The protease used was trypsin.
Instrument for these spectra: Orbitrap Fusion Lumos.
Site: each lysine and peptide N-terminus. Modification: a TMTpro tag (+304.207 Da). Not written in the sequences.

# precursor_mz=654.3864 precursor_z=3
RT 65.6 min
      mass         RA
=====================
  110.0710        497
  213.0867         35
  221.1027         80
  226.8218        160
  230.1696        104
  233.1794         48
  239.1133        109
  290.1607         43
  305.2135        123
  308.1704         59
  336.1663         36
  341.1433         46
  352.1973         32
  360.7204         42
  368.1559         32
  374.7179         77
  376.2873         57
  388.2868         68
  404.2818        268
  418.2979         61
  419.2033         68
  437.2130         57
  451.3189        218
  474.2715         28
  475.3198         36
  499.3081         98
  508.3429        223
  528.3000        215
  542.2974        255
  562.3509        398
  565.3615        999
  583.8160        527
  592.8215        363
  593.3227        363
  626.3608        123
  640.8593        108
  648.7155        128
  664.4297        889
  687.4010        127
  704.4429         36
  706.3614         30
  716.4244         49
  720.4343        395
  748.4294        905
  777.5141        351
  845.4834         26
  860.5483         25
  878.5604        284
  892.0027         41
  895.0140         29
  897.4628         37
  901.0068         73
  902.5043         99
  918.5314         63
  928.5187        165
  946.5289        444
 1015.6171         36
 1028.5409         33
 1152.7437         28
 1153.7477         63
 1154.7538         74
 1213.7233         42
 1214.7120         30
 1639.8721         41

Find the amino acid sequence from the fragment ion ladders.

The precursor m/z of 654.3864 at charge 3+ translates to a neutral mass of 1960.137 Da.

Start at 19.018 (water plus a proton) and follow the y series from the C-terminus:
y1 451.3189: +432.3011 = K(+304.21)
y2 508.3429: +57.0240 = G
y3 565.3615: +57.0186 = G
y4 664.4297: +99.0682 = V
y5 777.5141: +113.0844 = L/I
y6 878.5604: +101.0463 = T
y7 1015.6171: +137.0567 = H
y9 1213.7233: +198.1062 = maybe P + T; order not shown
The whole peptide (MH+) lies 747.42 above the last y ion, matching residues not identified by this step

With a proton (1.007) as the starting point, the b ladder from the N-terminus reads:
b1 404.2818: +403.2745 = V with the terminal +304.21
b3 562.3509: +158.0691 = maybe A + S, or G + T; order not shown
b4 748.4294: +186.0785 = W
b5 845.4834: +97.0540 = P
b6 946.5289: +101.0455 = T

Result: V{158.0691}WPTHTLVGGK, incomplete where a mass is shown. L = Leu or Ile.

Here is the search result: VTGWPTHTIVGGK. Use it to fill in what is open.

The gap of 158.0691 is TG, calculated 158.069.
Calculated mass 1960.139 Da; observed 1960.137 Da.

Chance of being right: 0.99
Peak assignments: 565.36 [y3] | 748.43 [b4] | 664.43 [y4] | 583.82 [b8-H2O++] | 110.07 [imm(H)] | 946.53 [b6] | 562.35 [b3] | 720.43 [a4] | 593.32 [b8++ 13C] | 592.82 [b8++] | 777.51 [y5] | 878.56 [y6] | 404.28 [b1] | 542.30 [b7++] | 508.34 [y2] | 451.32 [y1] | 928.52 [b6-H2O] | 648.72 [p-NH3+++] | 305.21 [tag ion] | 239.11 [internal TH] | 499.31 [y7-H2O++] | 221.10 [internal TH-H2O] | 918.53 [a6] | 437.21 [internal PTHT] | 376.29 [a1] | 1213.72 [y9] | 336.17 [internal PTH] | 1015.62 [y7] | 352.20 [internal HTI] | 845.48 [b5] | 860.55 [y6-H2O]